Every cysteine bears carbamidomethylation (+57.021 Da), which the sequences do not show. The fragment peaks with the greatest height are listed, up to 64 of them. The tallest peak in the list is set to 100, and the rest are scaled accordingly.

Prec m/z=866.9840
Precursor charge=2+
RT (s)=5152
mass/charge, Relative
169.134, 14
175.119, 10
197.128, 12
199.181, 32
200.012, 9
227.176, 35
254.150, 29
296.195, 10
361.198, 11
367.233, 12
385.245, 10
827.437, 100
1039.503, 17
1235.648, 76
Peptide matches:
- LLASLPVPDPVQQEAR	90%
Mods: none | Molecular formula: C77H129N21O24 | Theoretical neutral mass: 1731.9519 Da | Error: +0.9 ppm | Intensity explained: 80% | Residues the ladder does not order: A3-S4, P6-D9, P10-A15
Fragment annotation: y1 +R (175.12) | y7 (827.44) | y11 (1235.65) | b2 +LL (227.18) | b4 +AS (385.25) | b4-18 (367.23) | a2 (199.18) | int. PV-28 (169.13) | int. PV (197.13)

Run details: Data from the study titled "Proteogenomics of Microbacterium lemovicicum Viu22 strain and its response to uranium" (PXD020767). Species of origin: Microbacterium sp. LEw-1055. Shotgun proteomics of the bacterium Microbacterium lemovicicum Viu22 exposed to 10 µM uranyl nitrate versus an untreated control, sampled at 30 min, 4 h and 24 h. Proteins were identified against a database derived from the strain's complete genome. Sample conditions: strain: Viu22. The digesting enzyme was trypsin. Instrument for these spectra: Q Exactive HF.